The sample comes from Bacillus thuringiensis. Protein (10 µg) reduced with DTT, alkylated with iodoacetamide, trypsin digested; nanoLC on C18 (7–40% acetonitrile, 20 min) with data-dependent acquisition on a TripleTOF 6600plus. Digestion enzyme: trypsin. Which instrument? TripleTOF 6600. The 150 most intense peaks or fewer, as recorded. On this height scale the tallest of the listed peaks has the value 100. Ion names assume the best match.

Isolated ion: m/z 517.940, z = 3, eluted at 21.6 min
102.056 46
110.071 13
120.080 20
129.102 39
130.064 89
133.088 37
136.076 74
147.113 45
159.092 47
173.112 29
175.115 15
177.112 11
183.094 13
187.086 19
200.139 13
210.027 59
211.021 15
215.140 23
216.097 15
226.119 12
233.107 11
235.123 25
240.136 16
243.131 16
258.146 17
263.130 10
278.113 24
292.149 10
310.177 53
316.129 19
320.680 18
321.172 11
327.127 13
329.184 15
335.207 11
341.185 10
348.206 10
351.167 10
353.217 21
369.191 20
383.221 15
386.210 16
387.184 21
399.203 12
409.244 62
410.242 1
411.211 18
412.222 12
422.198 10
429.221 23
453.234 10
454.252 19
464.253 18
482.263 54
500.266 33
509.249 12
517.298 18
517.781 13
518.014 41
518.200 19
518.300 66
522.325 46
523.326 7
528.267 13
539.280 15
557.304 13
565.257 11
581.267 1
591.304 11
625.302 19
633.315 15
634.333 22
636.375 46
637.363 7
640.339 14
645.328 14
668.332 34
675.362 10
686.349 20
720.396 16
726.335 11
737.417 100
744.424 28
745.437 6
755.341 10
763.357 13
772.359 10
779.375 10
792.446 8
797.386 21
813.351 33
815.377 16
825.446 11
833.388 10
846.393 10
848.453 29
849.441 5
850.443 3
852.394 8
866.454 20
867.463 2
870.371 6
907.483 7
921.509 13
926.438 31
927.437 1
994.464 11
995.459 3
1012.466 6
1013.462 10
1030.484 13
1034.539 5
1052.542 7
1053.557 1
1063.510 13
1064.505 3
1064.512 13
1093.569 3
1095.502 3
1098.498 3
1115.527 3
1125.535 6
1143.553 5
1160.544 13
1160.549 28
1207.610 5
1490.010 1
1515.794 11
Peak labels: a1 at 102.056 | y1-H2O at 129.102 | imm(Y) at 136.076 | y1 at 147.113 | imm(W) at 159.092 | b3-H2O(2+) at 177.112 | int. TN at 216.097 | b2-H2O at 240.136 | b2 at 258.146 | y2 at 310.177 | int. EW at 316.129 | int. TNI at 329.184 | b3-H2O at 353.217 | b6-H2O(2+) at 399.203 | y3 at 409.244 | b4-H2O at 482.263 | b4 at 500.266 | y4 at 522.325 | y4 13C at 523.326 | y9(2+) at 591.304 | y5 at 636.375 | b5-H2O at 668.332 | b5 at 686.349 | y6-NH3 at 720.396 | y6 at 737.417 | b6-H2O at 797.386 | y7-H2O at 848.453 | y7-NH3 at 849.441 | y7-NH3 13C at 850.443 | y7 at 866.454 | y7 13C at 867.463 | b8-H2O at 1012.466 | b8-NH3 at 1013.462 | b8 at 1030.484 | y8-H2O at 1034.539 | y8 at 1052.542 | b9 at 1143.553
Best match: EKLEWETNIVYK
Probability correct: 99%
Also possible: none close
Elemental formula: C72H110N16O22
Calculated mass: 1550.7981 Da
Matched intensity: 41%
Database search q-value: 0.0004